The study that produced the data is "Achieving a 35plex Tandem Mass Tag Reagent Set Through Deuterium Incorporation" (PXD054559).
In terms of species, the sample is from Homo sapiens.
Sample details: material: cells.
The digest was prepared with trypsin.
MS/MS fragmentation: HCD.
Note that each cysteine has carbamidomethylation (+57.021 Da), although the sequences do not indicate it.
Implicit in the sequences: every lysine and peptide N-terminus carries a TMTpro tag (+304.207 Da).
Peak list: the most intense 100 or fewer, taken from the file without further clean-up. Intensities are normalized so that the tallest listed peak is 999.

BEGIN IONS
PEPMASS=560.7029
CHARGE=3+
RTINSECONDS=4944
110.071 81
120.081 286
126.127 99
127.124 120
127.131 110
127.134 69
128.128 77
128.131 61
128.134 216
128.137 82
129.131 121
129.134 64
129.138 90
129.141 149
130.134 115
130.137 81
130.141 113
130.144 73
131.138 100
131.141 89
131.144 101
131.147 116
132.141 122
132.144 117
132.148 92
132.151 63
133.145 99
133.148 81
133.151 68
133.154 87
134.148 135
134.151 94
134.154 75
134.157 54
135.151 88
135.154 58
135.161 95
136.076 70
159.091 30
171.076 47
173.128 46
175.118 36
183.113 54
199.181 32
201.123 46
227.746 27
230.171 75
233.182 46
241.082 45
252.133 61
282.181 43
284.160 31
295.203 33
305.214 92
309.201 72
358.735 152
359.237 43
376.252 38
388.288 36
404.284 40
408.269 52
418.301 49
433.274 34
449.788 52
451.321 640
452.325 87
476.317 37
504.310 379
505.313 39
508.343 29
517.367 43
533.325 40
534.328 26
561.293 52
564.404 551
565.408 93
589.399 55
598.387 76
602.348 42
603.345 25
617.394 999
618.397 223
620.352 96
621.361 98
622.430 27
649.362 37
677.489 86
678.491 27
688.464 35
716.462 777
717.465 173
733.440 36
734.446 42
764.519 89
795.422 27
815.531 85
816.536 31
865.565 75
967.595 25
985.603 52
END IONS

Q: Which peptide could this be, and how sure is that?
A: AGAIVVTSLIK
Assignment confidence: 99%

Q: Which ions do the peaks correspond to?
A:
| m/z | ion |
|---|---|
| 617.394 | b4 |
| 716.462 | b5 |
| 451.321 | y1 |
| 564.404 | y2 |
| 504.310 | b3 |
| 618.397 | b4 13C |
| 128.134 | tag reporter |
| 717.465 | b5 13C |
| 129.141 | tag reporter |
| 134.148 | tag reporter |
| 132.141 | tag reporter |
| 129.131 | tag reporter |
| 127.124 | tag reporter |
| 132.144 | tag reporter |
| 131.147 | tag reporter |
| 130.134 | tag reporter |
| 130.141 | tag reporter |
| 127.131 | tag reporter |
| 131.144 | tag reporter |
| 131.138 | tag reporter |
| 133.145 | tag reporter |
| 126.127 | tag reporter |
| 135.161 | tag reporter |
| 134.151 | tag reporter |
| 565.408 | y2 13C |
| 305.214 | whole tag |
| 132.148 | tag reporter |
| 129.138 | tag reporter |
| 764.519 | y4 |
| 131.141 | tag reporter |
| 135.151 | tag reporter |
| 452.325 | y1 13C |
| 133.154 | tag reporter |
| 677.489 | y3 |
| 815.531 | b6 |
| 128.137 | tag reporter |
| 133.148 | tag reporter |
| 130.137 | tag reporter |
| 128.128 | tag reporter |
| 865.565 | y5 |
| 134.154 | tag reporter |
| 130.144 | tag reporter |
| 127.134 | tag reporter |
| 133.151 | tag reporter |
| 129.134 | tag reporter |
| 132.151 | tag reporter |
| 128.131 | tag reporter |
| 135.154 | tag reporter |
| 589.399 | a4 |
| 134.157 | tag reporter |
| 183.113 | int(VT-H2O) |
| 985.603 | b8-H2O |
| 173.128 | int(VT-CO) |
| 201.123 | int(VT) |
| 505.313 | b3 13C |
| 376.252 | b1 |
| 476.317 | a3 |
| 688.464 | a5 |
| 433.274 | b2 |
| 816.536 | b6 13C |
| 678.491 | y3 13C |

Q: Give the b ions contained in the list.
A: b1, b2, b3, b4, b5 and b6.

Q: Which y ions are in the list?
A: y1, y2, y3, y4 and y5.

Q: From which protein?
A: Glutaminase kidney isoform, mitochondrial (GLS, O94925), residues 336 to 346.

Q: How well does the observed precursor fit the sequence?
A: The theoretical value, m/z 560.7020, yields a relative error of +1.6 ppm.